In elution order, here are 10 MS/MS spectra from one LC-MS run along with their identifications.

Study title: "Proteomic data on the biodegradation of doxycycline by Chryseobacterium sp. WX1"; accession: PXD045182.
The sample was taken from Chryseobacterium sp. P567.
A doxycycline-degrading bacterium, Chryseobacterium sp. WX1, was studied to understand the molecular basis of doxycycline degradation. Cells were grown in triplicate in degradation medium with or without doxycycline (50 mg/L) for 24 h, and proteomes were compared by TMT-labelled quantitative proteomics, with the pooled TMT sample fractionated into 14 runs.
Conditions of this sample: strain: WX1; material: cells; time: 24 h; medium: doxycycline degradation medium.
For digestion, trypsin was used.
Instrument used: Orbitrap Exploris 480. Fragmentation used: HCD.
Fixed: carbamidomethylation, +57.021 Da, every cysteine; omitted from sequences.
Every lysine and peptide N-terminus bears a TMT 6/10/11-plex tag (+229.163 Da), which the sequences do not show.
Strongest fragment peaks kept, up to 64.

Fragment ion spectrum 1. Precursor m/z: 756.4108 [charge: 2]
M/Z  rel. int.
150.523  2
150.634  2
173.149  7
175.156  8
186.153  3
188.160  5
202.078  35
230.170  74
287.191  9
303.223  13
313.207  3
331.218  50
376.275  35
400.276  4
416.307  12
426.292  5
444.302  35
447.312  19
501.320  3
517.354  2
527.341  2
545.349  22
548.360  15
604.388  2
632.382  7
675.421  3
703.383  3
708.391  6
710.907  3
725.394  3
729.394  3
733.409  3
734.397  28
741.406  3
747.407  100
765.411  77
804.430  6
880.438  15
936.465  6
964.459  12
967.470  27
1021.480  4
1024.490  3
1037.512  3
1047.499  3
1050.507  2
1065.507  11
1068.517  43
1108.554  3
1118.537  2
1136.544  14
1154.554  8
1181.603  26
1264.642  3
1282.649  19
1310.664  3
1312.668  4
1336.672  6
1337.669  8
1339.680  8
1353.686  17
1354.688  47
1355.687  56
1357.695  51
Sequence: TITSDGCTAK
How sure: firm, 99%
Matched intensity: 64% | Backbone bonds with an ion: 9 of 9 | Order taken from the database: none
Peaks accounted for:
y1 376.275
y2 447.312
y3 548.360
y4 708.391
y5 765.411
y6 880.438
y7 967.470
y8 1068.517
y9 1181.603
b1 331.218
b2 444.302
b3 545.349
b4 632.382
b5 747.407
b6 804.430
b7 964.459
b8 1065.507
b9 1136.544
y8-H2O 1050.507
b2-H2O 426.292
b3-H2O 527.341
b5-H2O 729.394
b8-H2O 1047.499
b9-H2O 1118.537
a1 303.223
a2 416.307
a3 517.354
a4 604.388
a7 936.465
a8 1037.512
a9 1108.554
cleaved tag 230.170

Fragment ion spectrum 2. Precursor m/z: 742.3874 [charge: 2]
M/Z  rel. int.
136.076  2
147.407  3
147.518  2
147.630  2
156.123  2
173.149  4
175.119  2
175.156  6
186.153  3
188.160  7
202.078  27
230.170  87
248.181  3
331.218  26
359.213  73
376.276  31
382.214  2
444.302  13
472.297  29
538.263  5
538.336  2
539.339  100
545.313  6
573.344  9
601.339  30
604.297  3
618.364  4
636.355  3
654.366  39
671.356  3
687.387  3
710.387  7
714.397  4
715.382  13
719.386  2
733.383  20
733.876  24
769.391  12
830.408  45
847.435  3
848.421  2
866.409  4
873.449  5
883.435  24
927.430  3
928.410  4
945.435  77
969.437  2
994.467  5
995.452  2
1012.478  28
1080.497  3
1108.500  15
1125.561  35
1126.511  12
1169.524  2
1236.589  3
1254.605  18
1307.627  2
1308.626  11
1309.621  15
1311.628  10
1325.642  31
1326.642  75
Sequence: EIENDDYK
How sure: firm, 99%
Matched intensity: 72% | Backbone bonds with an ion: 7 of 7 | Order taken from the database: none
Peaks accounted for:
y1 376.276
y2 539.339
y3 654.366
y4 769.391
y5 883.435
y6 1012.478
y7 1125.561
b1 359.213
b2 472.297
b3 601.339
b4 715.382
b5 830.408
b6 945.435
b7 1108.500
y3-H2O 636.355
y5-NH3 866.409
y6-H2O 994.467
y6-NH3 995.452
b6-H2O 927.430
b6-NH3 928.410
a1 331.218
a2 444.302
a3 573.344
a4 687.387
prec-H2O²⁺ 733.383
prec-NH3²⁺ 733.876
Imm-Y 136.076
cleaved tag 230.170

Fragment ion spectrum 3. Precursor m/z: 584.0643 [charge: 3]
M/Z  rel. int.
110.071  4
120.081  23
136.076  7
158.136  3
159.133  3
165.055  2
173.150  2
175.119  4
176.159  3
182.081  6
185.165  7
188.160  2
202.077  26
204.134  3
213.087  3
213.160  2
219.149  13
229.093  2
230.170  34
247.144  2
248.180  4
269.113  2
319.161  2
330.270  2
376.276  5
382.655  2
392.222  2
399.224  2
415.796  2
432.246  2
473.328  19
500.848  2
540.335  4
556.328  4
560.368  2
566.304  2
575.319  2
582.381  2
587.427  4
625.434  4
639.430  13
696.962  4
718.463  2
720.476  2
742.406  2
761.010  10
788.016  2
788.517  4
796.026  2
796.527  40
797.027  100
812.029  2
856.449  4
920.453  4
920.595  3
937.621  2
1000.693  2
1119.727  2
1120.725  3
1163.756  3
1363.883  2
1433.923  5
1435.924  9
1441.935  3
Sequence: KYGLKPK
How sure: good, 90%
Matched intensity: 21% | Backbone bonds with an ion: 5 of 6 | Order taken from the database: G3-L4
Peaks accounted for:
y1 376.276
y2 473.328
y3²⁺ 415.796
y5 1000.693
y5²⁺ 500.848
y6 1163.756
y6²⁺ 582.381
b1 587.427
b4 920.595
b5²⁺ 639.430
Imm-Y 136.076
cleaved tag 230.170

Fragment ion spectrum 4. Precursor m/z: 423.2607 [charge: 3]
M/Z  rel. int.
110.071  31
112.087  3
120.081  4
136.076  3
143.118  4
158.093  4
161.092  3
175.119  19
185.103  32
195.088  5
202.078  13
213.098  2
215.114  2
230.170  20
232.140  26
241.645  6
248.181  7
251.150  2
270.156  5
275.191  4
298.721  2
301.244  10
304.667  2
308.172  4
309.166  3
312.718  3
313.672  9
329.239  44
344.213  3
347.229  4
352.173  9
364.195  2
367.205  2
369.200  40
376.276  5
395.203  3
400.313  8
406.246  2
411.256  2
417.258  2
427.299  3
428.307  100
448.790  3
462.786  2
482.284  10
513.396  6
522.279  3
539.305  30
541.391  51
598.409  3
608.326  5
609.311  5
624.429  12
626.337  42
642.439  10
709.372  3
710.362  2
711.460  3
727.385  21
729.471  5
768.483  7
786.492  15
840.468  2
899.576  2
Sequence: VVLTSGLHGR
How sure: firm, 99%
Matched intensity: 89% | Backbone bonds with an ion: 9 of 9 | Order taken from the database: none
Peaks accounted for:
y1 175.119
y2 232.140
y3 369.200
y3²⁺ 185.103
y4 482.284
y4²⁺ 241.645
y5 539.305
y5²⁺ 270.156
y6 626.337
y6²⁺ 313.672
y7 727.385
y7²⁺ 364.195
y8 840.468
b1 329.239
b2 428.307
b3 541.391
b4 642.439
b5 729.471
b6 786.492
b7 899.576
y1-NH3 158.093
y2-NH3 215.114
y3-NH3 352.173
y5-NH3 522.279
y6-H2O 608.326
y6-NH3 609.311
y6-H2O²⁺ 304.667
y7-H2O 709.372
y7-NH3 710.362
b4-H2O 624.429
b5-H2O 711.460
b6-H2O 768.483
a1 301.244
a2 400.313
a3 513.396
prec-H2O³⁺ 417.258
HG internal 195.088
LH internal 251.150
GLH internal 308.172
SGLH internal 395.203
Imm-H 110.071
Imm-R-NH3 112.087
cleaved tag 230.170

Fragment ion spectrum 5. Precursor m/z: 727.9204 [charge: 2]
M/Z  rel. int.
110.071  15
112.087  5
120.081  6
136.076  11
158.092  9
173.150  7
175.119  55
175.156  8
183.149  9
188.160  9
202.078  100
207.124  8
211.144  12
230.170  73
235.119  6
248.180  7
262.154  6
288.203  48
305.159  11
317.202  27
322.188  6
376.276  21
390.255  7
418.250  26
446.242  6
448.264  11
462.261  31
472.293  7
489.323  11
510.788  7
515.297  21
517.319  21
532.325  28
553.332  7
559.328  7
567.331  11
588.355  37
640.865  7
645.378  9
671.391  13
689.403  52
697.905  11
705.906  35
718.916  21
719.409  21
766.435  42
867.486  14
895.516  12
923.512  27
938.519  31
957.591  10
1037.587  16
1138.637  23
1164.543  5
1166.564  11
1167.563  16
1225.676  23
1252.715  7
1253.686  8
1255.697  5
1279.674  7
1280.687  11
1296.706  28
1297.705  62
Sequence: STVATPHPLFR
How sure: firm, 99%
Matched intensity: 59% | Backbone bonds with an ion: 9 of 10 | Order taken from the database: P6-H7
Peaks accounted for:
y1 175.119
y2 322.188
y4 532.325
y6 766.435
y7 867.486
y8 938.519
y9 1037.587
y10 1138.637
b1 317.202
b2 418.250
b3 517.319
b4 588.355
b5 689.403
b7 923.512
b7²⁺ 462.261
b8²⁺ 510.788
b9²⁺ 567.331
b10²⁺ 640.865
y1-NH3 158.092
y2-NH3 305.159
y4-NH3 515.297
b5-H2O 671.391
a2 390.255
a3 489.323
a7 895.516
prec-H2O²⁺ 718.916
prec-NH3²⁺ 719.409
PL-CO internal 183.149
PH-CO internal 207.124
PL internal 211.144
PH internal 235.119
Imm-H 110.071
Imm-R-NH3 112.087
Imm-F 120.081
cleaved tag 230.170

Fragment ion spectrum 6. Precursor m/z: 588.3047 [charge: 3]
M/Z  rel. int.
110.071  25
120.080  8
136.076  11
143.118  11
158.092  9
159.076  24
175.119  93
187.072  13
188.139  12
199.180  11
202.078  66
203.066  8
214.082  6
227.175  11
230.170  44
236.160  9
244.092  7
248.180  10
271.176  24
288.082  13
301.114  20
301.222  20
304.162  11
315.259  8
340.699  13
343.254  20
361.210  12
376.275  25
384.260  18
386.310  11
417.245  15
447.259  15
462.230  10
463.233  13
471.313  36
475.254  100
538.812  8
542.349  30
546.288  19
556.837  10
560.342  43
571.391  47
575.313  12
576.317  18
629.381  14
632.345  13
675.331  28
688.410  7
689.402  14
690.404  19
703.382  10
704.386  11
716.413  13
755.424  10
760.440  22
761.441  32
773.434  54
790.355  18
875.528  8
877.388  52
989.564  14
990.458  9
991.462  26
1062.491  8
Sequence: IQASSGLSDEEIER
How sure: firm, 99%
Matched intensity: 36% | Backbone bonds with an ion: 13 of 13 | Order taken from the database: none
Peaks accounted for:
y1 175.119
y2 304.162
y3 417.245
y4 546.288
y5 675.331
y6 790.355
y7 877.388
b1 343.254
b2 471.313
b3 542.349
b4 629.381
b5 716.413
b6 773.434
y1-NH3 158.092
b6-H2O 755.424
a1 315.259
cleaved tag 230.170

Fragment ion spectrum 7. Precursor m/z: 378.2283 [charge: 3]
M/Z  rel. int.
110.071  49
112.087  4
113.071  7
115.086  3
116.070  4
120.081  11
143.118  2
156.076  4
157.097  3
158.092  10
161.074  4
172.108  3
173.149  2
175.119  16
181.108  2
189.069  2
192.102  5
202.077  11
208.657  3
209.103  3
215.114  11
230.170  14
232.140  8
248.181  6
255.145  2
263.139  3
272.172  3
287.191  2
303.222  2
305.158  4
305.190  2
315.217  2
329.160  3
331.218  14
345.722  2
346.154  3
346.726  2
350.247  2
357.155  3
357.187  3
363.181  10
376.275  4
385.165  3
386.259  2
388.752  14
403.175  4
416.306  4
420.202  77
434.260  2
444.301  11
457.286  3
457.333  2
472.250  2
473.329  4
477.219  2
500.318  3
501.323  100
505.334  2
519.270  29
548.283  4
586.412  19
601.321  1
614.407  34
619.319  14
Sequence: TIGIVGMGR
How sure: firm, 99%
Matched intensity: 65% | Backbone bonds with an ion: 8 of 8 | Order taken from the database: none
Peaks accounted for:
y1 175.119
y2 232.140
y3 363.181
y4 420.202
y5 519.270
b1 331.218
b2 444.301
b3 501.323
b4 614.407
y1-NH3 158.092
y2-NH3 215.114
y3-NH3 346.154
y4-NH3 403.175
a1 303.222
a2 416.306
a3 473.329
a4 586.412
VG internal 157.097
GM-CO internal 161.074
GM internal 189.069
Imm-R-NH3 112.087
cleaved tag 230.170

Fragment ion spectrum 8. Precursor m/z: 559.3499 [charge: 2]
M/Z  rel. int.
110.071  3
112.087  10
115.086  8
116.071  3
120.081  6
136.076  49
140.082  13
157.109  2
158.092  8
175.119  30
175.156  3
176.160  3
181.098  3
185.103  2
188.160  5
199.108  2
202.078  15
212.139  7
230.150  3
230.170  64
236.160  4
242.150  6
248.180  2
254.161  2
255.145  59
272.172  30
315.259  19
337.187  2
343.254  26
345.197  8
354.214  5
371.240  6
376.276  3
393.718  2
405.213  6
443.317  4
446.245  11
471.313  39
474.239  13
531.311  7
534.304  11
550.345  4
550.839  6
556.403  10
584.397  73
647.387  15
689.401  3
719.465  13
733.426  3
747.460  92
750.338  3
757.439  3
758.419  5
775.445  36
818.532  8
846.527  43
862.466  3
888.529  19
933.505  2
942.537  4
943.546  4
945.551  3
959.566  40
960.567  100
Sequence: LQLYVPR
How sure: firm, 99%
Matched intensity: 68% | Backbone bonds with an ion: 6 of 6 | Order taken from the database: none
Peaks accounted for:
y1 175.119
y2 272.172
y3 371.240
y4 534.304
y5 647.387
y6 775.445
b1 343.254
b2 471.313
b3 584.397
b4 747.460
b5 846.527
y1-H2O 157.109
y1-NH3 158.092
y2-H2O 254.161
y2-NH3 255.145
y3-NH3 354.214
y6-NH3 758.419
a1 315.259
a2 443.317
a3 556.403
a4 719.465
a5 818.532
prec-H2O²⁺ 550.345
prec-NH3²⁺ 550.839
QL internal 242.150
QLY internal 405.213
Imm-R-NH3 112.087
Imm-Y 136.076
cleaved tag 230.170

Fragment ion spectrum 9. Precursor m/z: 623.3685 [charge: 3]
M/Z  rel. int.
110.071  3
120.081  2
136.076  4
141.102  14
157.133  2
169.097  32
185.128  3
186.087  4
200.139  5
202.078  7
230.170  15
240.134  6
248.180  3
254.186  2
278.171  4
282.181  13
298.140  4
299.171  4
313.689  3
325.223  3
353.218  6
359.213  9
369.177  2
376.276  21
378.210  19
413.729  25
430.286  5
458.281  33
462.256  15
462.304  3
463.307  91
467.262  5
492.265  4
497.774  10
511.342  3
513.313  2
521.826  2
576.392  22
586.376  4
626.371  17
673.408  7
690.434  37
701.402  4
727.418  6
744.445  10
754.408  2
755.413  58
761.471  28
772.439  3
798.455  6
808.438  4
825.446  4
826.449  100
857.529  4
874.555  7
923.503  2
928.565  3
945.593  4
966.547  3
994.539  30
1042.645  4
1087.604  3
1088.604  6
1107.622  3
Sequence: EVPAEAPALANISK
How sure: firm, 99%
Matched intensity: 82% | Backbone bonds with an ion: 12 of 13 | Order taken from the database: P3-A4
Peaks accounted for:
y1 376.276
y2 463.307
y3 576.392
y4 690.434
y5 761.471
y6 874.555
y7 945.593
y8 1042.645
y8²⁺ 521.826
b1 359.213
b2 458.281
b4 626.371
b5 755.413
b6 826.449
b7 923.503
b8 994.539
b9 1107.622
y4-NH3 673.408
y5-NH3 744.445
y6-NH3 857.529
y7-NH3 928.565
y8-NH3²⁺ 513.313
b6-H2O 808.438
a2 430.286
a5 727.418
a6 798.455
a8 966.547
PA-CO internal 141.102
AL-CO internal 157.133
PA internal 169.097
AL internal 185.128
AN internal 186.087
APA internal 240.134
PAL internal 282.181
PAE internal 298.140
LAN internal 299.171
APAL internal 353.218
PAEA internal 369.177
PALAN internal 467.262
cleaved tag 230.170

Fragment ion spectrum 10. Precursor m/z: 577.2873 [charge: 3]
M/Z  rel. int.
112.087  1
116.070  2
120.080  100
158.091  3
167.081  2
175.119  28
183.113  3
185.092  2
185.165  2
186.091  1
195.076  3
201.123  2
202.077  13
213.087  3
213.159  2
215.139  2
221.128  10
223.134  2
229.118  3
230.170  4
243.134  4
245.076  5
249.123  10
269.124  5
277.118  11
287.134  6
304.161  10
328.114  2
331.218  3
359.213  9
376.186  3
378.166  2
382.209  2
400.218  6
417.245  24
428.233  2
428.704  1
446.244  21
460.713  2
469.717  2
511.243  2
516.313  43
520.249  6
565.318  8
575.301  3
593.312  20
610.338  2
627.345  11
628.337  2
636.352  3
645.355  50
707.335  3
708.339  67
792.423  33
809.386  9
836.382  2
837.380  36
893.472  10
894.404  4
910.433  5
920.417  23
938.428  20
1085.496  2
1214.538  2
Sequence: ESFDETFEVLER
How sure: firm, 99%
Matched intensity: 90% | Backbone bonds with an ion: 11 of 11 | Order taken from the database: none
Peaks accounted for:
y1 175.119
y2 304.161
y3 417.245
y4 516.313
y5 645.355
y6 792.423
y7 893.472
b1 359.213
b2 446.244
b3 593.312
b4 708.339
b5 837.380
b6 938.428
b7 1085.496
b8 1214.538
y1-NH3 158.091
y2-NH3 287.134
y3-NH3 400.218
y5-H2O 627.345
b2-H2O 428.233
b3-H2O 575.301
b6-H2O 920.417
a1 331.218
a3 565.318
a5 809.386
a6 910.433
VL-CO internal 185.165
EV-CO internal 201.123
VL internal 213.159
LE-CO internal 215.139
TF-CO internal 221.128
EV internal 229.118
LE internal 243.134
DE internal 245.076
TF internal 249.123
FE internal 277.118
FEV internal 376.186
ETF internal 378.166
Imm-R-NH3 112.087
Imm-F 120.080
cleaved tag 230.170